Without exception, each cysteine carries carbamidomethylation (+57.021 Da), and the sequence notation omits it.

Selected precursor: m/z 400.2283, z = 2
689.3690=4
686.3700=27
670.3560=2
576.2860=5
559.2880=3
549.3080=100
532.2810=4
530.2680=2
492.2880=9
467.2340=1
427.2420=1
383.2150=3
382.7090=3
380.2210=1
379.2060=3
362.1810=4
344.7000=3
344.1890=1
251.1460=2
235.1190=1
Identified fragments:
b2	251.15
y3-NH3	362.18
y3	379.21
y4	492.29
y5-NH3	532.28
y5	549.31
y6	686.37
Peptide matches:
* LHGLFGR: high, 99%
Modifications: none
Share of listed intensity explained: 83%
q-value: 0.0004
Peptide ends: one end was not made by the enzyme
Stretches of unproven order: F5-R7

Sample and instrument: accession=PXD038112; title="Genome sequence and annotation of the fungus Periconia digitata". The biological material was derived from Periconia digitata. The sample: strain: Y3 (CNCM I-4278); material: mycelium. Proteins were proteolysed with trypsin. Data were collected on timsTOF Pro.